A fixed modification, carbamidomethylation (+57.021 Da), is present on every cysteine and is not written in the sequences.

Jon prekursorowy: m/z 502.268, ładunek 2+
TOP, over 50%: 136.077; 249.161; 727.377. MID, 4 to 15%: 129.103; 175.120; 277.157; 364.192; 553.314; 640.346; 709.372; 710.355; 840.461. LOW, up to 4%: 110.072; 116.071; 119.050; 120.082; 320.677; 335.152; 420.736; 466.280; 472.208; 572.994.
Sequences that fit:
1. YISSSYKR, probability 0.99
Formula: C45H70N12O14
Intensity explained: 95%
Observed mass: 1002.521 Da
Residues whose order the peaks leave open: Y6-K7
Fragment matches:
136.077: immonium Y
175.120: y1
249.161: a2
277.157: b2
320.677: y5²⁺
364.192: b3
420.736: y7²⁺
466.280: y3
553.314: y4
640.346: y5
709.372: y6-H2O
710.355: y6-NH3
727.377: y6
840.461: y7

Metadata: Sample from Homo sapiens. Sample details: extract: whole proteome; method: triplex SILAC (light/medium/heavy), basic reversed-phase fractionation, Q Exactive; silac mix: light DMSO, medium lenalidomide 1 uM, heavy lenalidomide 10 uM; fraction: 21. Digestion protease: trypsin. Acquired with HCD fragmentation.